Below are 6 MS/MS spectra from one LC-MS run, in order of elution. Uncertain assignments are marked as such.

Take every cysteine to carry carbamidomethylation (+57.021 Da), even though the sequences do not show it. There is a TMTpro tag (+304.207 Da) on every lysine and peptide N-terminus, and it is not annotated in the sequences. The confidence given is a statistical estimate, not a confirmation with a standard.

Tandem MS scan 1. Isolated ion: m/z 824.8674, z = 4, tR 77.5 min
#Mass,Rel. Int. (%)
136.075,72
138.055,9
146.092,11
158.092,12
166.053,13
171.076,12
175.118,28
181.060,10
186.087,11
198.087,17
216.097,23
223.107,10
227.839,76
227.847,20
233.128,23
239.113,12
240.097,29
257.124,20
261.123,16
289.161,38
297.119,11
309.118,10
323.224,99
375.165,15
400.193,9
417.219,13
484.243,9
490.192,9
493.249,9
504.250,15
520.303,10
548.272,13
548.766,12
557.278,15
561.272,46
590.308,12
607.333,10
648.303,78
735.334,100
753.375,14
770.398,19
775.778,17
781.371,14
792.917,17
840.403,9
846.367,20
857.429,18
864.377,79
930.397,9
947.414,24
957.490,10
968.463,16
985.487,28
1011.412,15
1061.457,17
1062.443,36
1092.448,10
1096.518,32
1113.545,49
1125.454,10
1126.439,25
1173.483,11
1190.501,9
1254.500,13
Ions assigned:
m/z 136.075: immonium Y
m/z 158.092: y1-NH3
m/z 175.118: y1
m/z 186.087: internal-QG
m/z 198.087: internal-SQ-H2O
m/z 216.097: internal-SQ
m/z 233.128: internal-PY-CO
m/z 257.124: internal-QQ
m/z 261.123: internal-PY
m/z 289.161: y3
m/z 375.165: internal-PYN
m/z 400.193: y4-NH3
m/z 417.219: y4
m/z 504.250: y5
m/z 520.303: b2
m/z 561.272: y6
m/z 590.308: b3-NH3
m/z 607.333: b3
m/z 648.303: y7
m/z 735.334: y8
m/z 753.375: b4-NH3
m/z 770.398: b4
m/z 840.403: b5-NH3
m/z 846.367: y9-H2O
m/z 857.429: b5
m/z 864.377: y9
m/z 947.414: y10-CH4SO
m/z 957.490: a6
m/z 968.463: b6-NH3
m/z 985.487: b6
m/z 1011.412: y10
m/z 1062.443: y11-CH4SO
m/z 1092.448: y20++
m/z 1096.518: b7-NH3
m/z 1113.545: b7
m/z 1126.439: y11
m/z 1190.501: y12-CH4SO
m/z 1254.500: y12
Top hit: QSSYSQQPYNNQGQQQN(+0.98)M(+15.99)ESSGSQGGR - likely; or QSSYSQQPYNN(+0.98)QGQQQNM(+15.99)ESSGSQGGR - long shot; or QSSYSQQPYNNQGQQQ(+0.98)NM(+15.99)ESSGSQGGR - long shot; or QSSYSQQPYN(+0.98)NQGQQQNM(+15.99)ESSGSQGGR - long shot

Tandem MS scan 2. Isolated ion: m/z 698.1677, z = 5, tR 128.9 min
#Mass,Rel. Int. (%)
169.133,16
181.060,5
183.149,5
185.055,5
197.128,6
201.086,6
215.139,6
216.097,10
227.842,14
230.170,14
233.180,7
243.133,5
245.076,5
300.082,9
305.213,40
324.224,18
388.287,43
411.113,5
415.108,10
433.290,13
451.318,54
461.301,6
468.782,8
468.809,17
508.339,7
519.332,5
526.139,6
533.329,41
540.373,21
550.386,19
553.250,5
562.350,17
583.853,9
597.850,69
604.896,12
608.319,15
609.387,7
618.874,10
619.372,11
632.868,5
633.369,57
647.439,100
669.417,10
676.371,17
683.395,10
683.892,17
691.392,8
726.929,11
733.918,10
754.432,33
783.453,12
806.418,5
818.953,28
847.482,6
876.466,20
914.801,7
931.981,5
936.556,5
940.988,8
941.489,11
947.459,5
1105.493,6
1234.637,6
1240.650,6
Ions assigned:
m/z 169.133: internal-PV-CO
m/z 197.128: internal-PV
m/z 201.086: internal-AE
m/z 215.139: internal-EL-CO
m/z 243.133: internal-EL
m/z 245.076: internal-ED
m/z 305.213: cleaved tag
m/z 324.224: y3++
m/z 433.290: b3++
m/z 451.318: y1
m/z 468.809: b4++
m/z 533.329: b5++
m/z 540.373: y4++
m/z 550.386: y2
m/z 562.350: internal-EK
m/z 597.850: b6++
m/z 604.896: y5++
m/z 633.369: b7++
m/z 647.439: y3
m/z 669.417: y6++
m/z 691.392: internal-EEK
m/z 726.929: y7++
m/z 754.432: b9++
m/z 806.418: internal-DEEK
m/z 818.953: b10++
m/z 876.466: b11++
m/z 940.988: y11-H3PO4++
m/z 941.489: y11-H3PO4++ iso1
Top hit: KGAAEEAELEDS(+79.97)DDEEKPVK as its M+1 isotope - near certain

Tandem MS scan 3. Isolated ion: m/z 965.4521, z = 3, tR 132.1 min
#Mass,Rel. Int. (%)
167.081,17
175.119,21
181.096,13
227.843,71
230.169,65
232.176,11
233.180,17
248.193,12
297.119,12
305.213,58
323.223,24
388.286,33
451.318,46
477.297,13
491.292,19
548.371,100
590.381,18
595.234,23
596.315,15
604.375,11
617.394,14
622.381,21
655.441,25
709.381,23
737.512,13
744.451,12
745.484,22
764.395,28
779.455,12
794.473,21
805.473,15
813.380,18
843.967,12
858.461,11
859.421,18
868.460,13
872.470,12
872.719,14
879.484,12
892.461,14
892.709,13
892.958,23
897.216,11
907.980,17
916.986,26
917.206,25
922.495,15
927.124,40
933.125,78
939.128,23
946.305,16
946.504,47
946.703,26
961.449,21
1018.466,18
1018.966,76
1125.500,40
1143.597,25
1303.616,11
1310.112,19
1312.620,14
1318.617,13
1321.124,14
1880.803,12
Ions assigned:
m/z 305.213: cleaved tag
m/z 451.318: y1
m/z 491.292: b1
m/z 548.371: y2
m/z 604.375: b2
m/z 617.394: y3-H2O
m/z 779.455: y5
m/z 1303.616: b9-NH3
Top hit: WLN(+0.98)SGRGDEAS(+79.97)EEGQNGSSPK - toss-up; or WLNSGRGDEAS(+79.97)EEGQN(+0.98)GSSPK - long shot

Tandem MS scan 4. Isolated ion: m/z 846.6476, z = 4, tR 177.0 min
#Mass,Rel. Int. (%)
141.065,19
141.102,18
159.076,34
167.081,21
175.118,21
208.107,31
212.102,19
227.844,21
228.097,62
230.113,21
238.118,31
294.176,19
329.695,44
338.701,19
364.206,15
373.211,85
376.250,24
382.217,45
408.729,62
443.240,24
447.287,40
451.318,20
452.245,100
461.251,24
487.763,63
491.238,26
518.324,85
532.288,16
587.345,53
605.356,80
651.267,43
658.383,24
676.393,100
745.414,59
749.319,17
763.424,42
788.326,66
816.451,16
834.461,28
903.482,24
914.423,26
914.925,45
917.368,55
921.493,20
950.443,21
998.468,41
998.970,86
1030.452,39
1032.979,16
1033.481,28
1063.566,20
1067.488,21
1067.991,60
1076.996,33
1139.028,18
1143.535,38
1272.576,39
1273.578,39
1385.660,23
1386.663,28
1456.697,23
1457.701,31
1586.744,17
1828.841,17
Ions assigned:
m/z 141.065: internal-AS-H2O
m/z 159.076: internal-AS
m/z 175.118: y1
m/z 212.102: internal-AAS-H2O
m/z 230.113: internal-AAS
m/z 376.250: b1
m/z 447.287: b2
m/z 491.238: y4
m/z 518.324: b3
m/z 587.345: b4-H2O
m/z 605.356: b4
m/z 651.267: y5
m/z 658.383: b5-H2O
m/z 676.393: b5
m/z 745.414: b6-H2O
m/z 763.424: b6
m/z 788.326: y6
m/z 816.451: b7-H2O
m/z 834.461: b7
m/z 903.482: b8-H2O
m/z 914.423: y17++
m/z 914.925: y17++ iso1
m/z 917.368: y7
m/z 921.493: b8
m/z 998.468: y19++
m/z 998.970: y19++ iso1
m/z 1030.452: y8
m/z 1032.979: y20-H3PO4++
m/z 1033.481: y20-H3PO4++ iso1
m/z 1063.566: b10
m/z 1143.535: y9
m/z 1272.576: y10
m/z 1273.578: y10 iso1
m/z 1385.660: y11
m/z 1386.663: y11 iso1
m/z 1456.697: y12
m/z 1457.701: y12 iso1
Top hit: AAASASASAAASS(+79.97)PAGGGAEALELLEHCGVCR - very likely

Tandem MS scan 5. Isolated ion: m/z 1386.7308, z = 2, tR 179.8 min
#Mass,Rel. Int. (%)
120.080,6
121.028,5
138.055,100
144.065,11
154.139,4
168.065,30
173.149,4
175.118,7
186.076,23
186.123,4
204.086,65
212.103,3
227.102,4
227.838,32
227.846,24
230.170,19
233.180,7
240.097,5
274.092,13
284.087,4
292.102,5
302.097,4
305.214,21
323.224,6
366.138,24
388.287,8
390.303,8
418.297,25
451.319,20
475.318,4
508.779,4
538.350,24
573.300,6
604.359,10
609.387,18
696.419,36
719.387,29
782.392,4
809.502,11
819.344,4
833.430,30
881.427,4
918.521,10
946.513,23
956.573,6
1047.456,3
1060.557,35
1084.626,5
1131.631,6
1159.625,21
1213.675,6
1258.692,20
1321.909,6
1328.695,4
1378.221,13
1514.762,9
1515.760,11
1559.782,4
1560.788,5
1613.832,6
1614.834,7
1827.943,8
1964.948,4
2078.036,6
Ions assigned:
m/z 120.080: immonium F
m/z 284.087: internal-GED-H2O
m/z 302.097: internal-GED
m/z 305.214: cleaved tag
m/z 390.303: a1
m/z 418.297: b1
m/z 451.319: y1
m/z 475.318: b2
m/z 538.350: y2
m/z 604.359: b3
m/z 609.387: y3
m/z 696.419: y4
m/z 719.387: b4
m/z 809.502: y5
m/z 833.430: b5
m/z 918.521: a6
m/z 946.513: b6
m/z 956.573: y6
m/z 1060.557: b7
m/z 1084.626: y7
m/z 1131.631: a8
m/z 1159.625: b8
m/z 1213.675: y8
m/z 1258.692: b9
m/z 1328.695: y9
m/z 1378.221: precursor-NH3++
m/z 1514.762: y11
m/z 1515.760: y11 iso1
m/z 1559.782: b12
m/z 1560.788: b12 iso1
m/z 1613.832: y12
m/z 1614.834: y12 iso1
Top hit: LGEDNINVVEGN(+0.98)EQFISASK - near certain

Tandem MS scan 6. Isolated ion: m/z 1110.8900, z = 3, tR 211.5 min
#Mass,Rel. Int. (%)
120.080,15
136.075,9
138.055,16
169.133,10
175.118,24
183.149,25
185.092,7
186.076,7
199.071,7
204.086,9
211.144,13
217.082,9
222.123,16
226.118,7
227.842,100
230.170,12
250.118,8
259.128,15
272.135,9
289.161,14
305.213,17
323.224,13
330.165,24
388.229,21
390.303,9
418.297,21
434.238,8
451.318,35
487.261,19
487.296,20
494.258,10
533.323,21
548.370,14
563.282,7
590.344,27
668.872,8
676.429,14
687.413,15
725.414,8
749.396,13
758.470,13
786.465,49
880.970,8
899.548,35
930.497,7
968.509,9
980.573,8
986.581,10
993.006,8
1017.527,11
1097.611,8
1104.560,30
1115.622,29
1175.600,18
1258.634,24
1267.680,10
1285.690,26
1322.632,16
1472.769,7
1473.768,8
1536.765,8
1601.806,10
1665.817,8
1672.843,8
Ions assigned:
m/z 175.118: y1
m/z 183.149: internal-PI-CO
m/z 199.071: internal-SE-H2O
m/z 211.144: internal-PI
m/z 217.082: internal-SE
m/z 272.135: y2-NH3
m/z 289.161: y2
m/z 305.213: cleaved tag
m/z 330.165: internal-ISE
m/z 388.229: y3
m/z 390.303: a1
m/z 418.297: b1
m/z 487.296: y4
m/z 533.323: b2
m/z 590.344: b3
m/z 758.470: a5
m/z 786.465: b5
m/z 899.548: b6
m/z 930.497: y8
m/z 986.581: b7
m/z 1017.527: y9
m/z 1097.611: b8-H2O
m/z 1104.560: y10
m/z 1115.622: b8
m/z 1175.600: y11
m/z 1258.634: y12-CH4SO
m/z 1285.690: b10-H3PO4
m/z 1322.632: y12
m/z 1472.769: y14-CH4SO
m/z 1473.768: y14-CH4SO iso1
m/z 1536.765: y14
m/z 1601.806: y15-CH4SO
m/z 1665.817: y15
m/z 1672.843: y16-CH4SO
Top hit: IDGPVISEST(+79.97)PIAETIM(+15.99)ASSNESLVVNR as its M+1 isotope - likely; or IDGPVISES(+79.97)TPIAETIM(+15.99)ASSNESLVVNR as its M+1 isotope - long shot

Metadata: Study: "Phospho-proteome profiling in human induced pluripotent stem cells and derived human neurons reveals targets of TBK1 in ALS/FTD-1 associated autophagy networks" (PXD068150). Taxon: Homo sapiens. Sample conditions: method: TMTpro 18-plex, Orbitrap HCD MS2. Proteins were proteolysed with trypsin. Fragmentation technique: HCD.